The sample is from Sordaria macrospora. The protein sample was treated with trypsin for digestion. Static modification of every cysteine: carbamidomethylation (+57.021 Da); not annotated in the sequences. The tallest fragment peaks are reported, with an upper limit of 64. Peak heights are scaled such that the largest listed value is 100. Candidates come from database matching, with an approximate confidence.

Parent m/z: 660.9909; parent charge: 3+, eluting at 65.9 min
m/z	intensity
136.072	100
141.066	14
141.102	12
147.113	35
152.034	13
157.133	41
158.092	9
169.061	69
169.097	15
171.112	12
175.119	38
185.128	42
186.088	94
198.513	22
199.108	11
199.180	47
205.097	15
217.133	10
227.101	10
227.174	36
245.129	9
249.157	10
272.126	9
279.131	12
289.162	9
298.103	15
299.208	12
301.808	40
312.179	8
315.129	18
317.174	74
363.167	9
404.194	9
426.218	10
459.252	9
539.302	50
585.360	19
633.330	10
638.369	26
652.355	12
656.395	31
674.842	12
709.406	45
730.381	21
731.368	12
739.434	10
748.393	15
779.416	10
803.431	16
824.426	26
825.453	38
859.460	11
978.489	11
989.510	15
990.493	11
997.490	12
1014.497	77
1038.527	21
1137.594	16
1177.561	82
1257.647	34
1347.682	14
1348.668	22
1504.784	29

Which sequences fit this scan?
GQEYGVGLYW[+3.9949]DAVLNHR - 0.90

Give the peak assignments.
175.119,y1
312.179,y2
426.218,y3
539.302,y4
638.369,y5
709.406,y6
824.426,y7
1014.497,y8
1177.561,y9
1347.682,y11
186.088,b2
315.129,b3
205.097,y3-NH3(2+)
997.490,y8-NH3
169.061,b2-NH3
298.103,b3-NH3
158.092,a2